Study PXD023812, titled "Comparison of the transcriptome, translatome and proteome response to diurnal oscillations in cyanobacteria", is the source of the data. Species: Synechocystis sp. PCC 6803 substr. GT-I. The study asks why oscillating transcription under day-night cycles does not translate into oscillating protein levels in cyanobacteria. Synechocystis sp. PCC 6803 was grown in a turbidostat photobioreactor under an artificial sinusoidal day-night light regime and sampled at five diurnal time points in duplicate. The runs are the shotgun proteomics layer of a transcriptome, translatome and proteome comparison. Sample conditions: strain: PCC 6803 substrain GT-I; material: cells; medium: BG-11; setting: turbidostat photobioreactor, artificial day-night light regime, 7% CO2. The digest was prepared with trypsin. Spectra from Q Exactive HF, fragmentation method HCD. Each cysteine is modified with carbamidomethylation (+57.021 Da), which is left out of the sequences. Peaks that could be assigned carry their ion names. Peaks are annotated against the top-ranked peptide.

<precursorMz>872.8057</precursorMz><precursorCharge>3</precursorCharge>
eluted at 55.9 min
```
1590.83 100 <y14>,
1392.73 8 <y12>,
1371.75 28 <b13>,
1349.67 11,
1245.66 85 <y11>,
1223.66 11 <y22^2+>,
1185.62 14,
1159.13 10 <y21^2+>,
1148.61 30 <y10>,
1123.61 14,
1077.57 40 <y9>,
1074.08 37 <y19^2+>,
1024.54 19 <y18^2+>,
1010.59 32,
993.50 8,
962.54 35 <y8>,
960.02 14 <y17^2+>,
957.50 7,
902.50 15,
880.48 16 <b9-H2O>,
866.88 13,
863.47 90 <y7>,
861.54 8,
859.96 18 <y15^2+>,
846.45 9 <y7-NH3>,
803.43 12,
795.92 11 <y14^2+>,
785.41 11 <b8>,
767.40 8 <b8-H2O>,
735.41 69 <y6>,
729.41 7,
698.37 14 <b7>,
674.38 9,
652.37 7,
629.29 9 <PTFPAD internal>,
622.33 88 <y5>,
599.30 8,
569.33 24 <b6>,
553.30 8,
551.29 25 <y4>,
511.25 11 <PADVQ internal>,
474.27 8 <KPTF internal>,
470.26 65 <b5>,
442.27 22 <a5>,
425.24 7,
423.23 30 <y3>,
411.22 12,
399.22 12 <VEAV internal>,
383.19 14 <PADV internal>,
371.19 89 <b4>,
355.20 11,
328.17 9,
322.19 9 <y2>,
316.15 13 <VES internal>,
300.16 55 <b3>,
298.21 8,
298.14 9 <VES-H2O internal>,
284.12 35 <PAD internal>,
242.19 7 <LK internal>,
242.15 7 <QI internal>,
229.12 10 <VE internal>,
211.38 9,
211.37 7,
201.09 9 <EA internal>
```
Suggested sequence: AVEAVVESLKPTFPADVQIAQTFR
Match confidence: very strong
Not ruled out: n/a
Modifications: none
Theoretical neutral mass: 2615.3959 Da
Intensity explained: 84%
Bonds covered: 20 of 23
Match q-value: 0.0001
Source protein: Cation or drug efflux system protein (slr0794, Q55935)
Location: 307-330
Observed mass: 2615.395 Da